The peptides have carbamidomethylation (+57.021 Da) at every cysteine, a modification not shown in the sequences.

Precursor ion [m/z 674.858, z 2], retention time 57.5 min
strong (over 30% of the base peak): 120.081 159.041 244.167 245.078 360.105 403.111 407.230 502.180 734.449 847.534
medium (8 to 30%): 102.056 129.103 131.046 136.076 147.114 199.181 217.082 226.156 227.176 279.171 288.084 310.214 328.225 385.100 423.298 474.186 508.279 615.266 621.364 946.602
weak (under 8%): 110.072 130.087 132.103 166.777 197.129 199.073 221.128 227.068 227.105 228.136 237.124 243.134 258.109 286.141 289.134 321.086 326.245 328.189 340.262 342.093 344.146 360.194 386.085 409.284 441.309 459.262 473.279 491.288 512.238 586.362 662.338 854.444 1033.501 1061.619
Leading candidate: (+43.01)-DEDVIILTYPK
Estimated probability: 99%
Modifications: carbamylation on the N-terminus | Formula: C61H97N13O21 | Calculated monoisotopic mass: 1347.6922 Da | Explained intensity: 76% | Cleavages seen: 10 of 10 | Source protein: Sulfotransferase 2A1 (SULT2A1, Q06520) | Organism: Homo sapiens | Precursor neutral mass: 1347.701 Da | Residues whose order the peaks leave open: none
Identified fragments:
- y2, 244.167
- b3, 403.111
- int(ED), 245.078
- b1, 159.041
- b4, 502.180
- y7, 847.534
- y3, 407.230
- y6, 734.449
- y5, 621.364
- int(II), 227.176
- b2, 288.084
- y4, 508.279
- a1, 131.046
- y1, 147.114
- immonium E, 102.056
- int(ILT-H2O), 310.214
- y2-H2O, 226.156
- b3-H2O, 385.100
- int(ILT), 328.225
- a4, 474.186
- b5, 615.266
- int(ED-CO), 217.082
- y1-H2O, 129.103
- int(II-CO), 199.181
- immonium Y, 136.076
- y8, 946.602
- int(IIL), 340.262
- int(DVI), 328.189
- int(EDV), 344.146
- int(ED-H2O), 227.068
- int(ILTY), 491.288
- y9, 1061.619
- int(VII), 326.245
- y1-NH3, 130.087
- int(IILT), 441.309

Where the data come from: Sample species: Homo sapiens. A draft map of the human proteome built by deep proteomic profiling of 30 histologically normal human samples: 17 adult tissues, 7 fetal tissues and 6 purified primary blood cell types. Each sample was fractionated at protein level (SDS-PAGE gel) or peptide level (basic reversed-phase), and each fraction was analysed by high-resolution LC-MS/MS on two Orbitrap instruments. Experimental condition: clinical group: histologically normal; time: adult; material: liver; extract: basic reversed-phase peptide fractionation; method: basic reversed-phase fractionation, LTQ Orbitrap Velos; fraction: 01. Cleaved with trypsin. Fragmentation mode: HCD.